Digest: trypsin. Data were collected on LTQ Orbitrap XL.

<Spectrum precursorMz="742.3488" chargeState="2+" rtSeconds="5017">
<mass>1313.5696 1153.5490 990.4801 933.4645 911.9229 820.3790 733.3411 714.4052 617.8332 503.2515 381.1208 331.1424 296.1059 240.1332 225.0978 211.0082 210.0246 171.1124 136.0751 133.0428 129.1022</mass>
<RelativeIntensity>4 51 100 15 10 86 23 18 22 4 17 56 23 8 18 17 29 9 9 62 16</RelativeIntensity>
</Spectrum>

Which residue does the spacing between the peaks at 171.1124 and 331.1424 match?
The gap amounts to 160.0300; the matching residue is cysteine (C) with carbamidomethylation at residue mass 160.0306.

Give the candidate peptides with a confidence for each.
{"VAC[+57.0215]YGLSTEEQAR": 0.99}

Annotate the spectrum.
133.0428: imm. C(cam); 136.0751: imm. Y; 171.1124: b2; 331.1424: b3; 381.1208: C[+57.0215]YG internal; 503.2515: y4; 733.3411: y6; 820.3790: y7; 933.4645: y8; 990.4801: y9; 1153.5490: y10; 1313.5696: y11